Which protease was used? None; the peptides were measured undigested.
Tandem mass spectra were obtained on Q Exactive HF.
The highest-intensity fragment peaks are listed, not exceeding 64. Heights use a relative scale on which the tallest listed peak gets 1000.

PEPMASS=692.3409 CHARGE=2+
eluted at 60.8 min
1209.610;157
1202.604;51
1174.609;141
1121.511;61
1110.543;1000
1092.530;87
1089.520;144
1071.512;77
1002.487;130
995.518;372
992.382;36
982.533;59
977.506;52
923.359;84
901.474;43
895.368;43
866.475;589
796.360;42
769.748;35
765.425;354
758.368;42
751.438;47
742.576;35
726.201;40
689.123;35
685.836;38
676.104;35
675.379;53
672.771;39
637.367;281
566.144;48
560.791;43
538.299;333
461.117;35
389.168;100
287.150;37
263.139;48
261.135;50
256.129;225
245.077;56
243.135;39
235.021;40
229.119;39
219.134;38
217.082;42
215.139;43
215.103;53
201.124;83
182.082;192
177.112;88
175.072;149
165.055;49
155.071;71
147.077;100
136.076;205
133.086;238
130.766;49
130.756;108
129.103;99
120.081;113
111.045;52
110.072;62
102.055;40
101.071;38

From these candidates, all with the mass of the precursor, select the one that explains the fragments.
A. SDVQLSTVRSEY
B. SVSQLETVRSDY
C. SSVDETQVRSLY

Best fit: C

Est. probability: 0.99
Matched peaks: Q immonium at 101.071 | E immonium at 102.055 | Y immonium at 136.076 | a(2) at 147.077 | b(2) at 175.072 | y(1) at 182.082 | SL internal at 201.124 | VD internal at 215.103 | DE-28 internal at 217.082 | DE internal at 245.077 | b(3)-18 at 256.129 | b(4) at 389.168 | y(4) at 538.299 | y(5) at 637.367 | y(6) at 765.425 | y(7) at 866.475 | y(8)-18 at 977.506 | y(8) at 995.518 | b(9) at 1002.487 | b(10)-18 at 1071.512 | b(10) at 1089.520 | y(9)-18 at 1092.530 | y(9) at 1110.543 | a(11) at 1174.609 | b(11) at 1202.604 | y(10) at 1209.610